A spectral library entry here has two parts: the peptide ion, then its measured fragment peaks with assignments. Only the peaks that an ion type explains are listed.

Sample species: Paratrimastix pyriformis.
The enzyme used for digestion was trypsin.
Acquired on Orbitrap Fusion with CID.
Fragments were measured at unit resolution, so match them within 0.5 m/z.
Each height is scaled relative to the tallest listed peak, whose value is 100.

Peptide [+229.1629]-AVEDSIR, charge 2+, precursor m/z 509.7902
158.10/3% y1-NH3
175.19/15% y1
273.30/3% a1
288.20/4% y2
301.29/6% b1
375.25/96% y3
376.23/8% y3 13C
400.12/9% b2
490.25/16% y4
500.87/15% parent-H2O++
529.26/15% b3
619.28/3% y5
644.25/100% b4
645.33/8% b4 13C
713.26/6% b5-H2O
718.36/7% y6
731.36/25% b5
826.37/6% b6-H2O
844.45/16% b6
Chance of being right: 99%

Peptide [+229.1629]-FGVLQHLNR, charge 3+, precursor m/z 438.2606
175.16/5% y1
270.29/37% y4++
289.20/20% y2
313.14/17% y8+++
323.76/7% b4++
334.20/3% y5++
377.21/3% b1
390.82/12% y6++
402.22/54% y3
403.10/8% y3 13C
432.62/100% parent-H2O+++
456.35/26% b6++
505.32/4% a3
512.91/10% b7++
533.30/85% b3
534.34/13% b3 13C
539.29/82% y4
540.33/12% y4 13C
646.42/43% b4
647.41/8% b4 13C
667.50/24% y5
774.43/34% b5
775.57/8% b5 13C
Chance of being right: 99%

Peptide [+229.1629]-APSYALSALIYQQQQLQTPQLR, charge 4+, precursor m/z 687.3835
360.31/7% b5++
513.29/31% y4
514.34/8% y4 13C
552.53/100% b9++
556.37/49% y9++
609.03/72% b10++
614.30/39% y5
615.29/9% y5 13C
620.40/16% y10++ or a4
648.31/6% b4
719.29/22% b5
742.40/22% y6
766.15/49% y12++
822.49/26% y13++
855.56/9% y7
878.77/7% y14++
946.44/10% b15++
Chance of being right: 99%

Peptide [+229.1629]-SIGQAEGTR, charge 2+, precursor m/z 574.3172
175.09/10% y1
317.11/11% b1
333.21/47% y3
430.36/17% b2
533.28/25% y5
565.30/71% parent-H2O++
615.43/23% b4
686.33/23% b5
718.29/28% y7
815.53/100% b6
831.40/26% y8
973.43/14% b8
Chance of being right: 98%

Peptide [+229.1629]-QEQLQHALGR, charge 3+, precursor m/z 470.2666
175.18/4% y1
232.22/7% y2
277.27/41% y5++
308.31/16% y8+++ or b3++
345.30/28% y3
358.32/8% b1
364.71/9% b4++
397.90/11% y7++
416.30/77% y4
417.22/12% y4 13C
487.23/23% b2
497.40/45% b6++
532.93/24% b7++
553.30/100% y5
554.38/17% y5 13C
589.49/9% b8++
615.32/60% b3
616.36/15% b3 13C
617.79/11% b9++
681.26/26% y6
682.42/6% y6 13C
728.40/31% b4
729.51/9% b4 13C
794.46/4% y7
856.47/36% b5
857.60/13% b5 13C
Chance of being right: 99%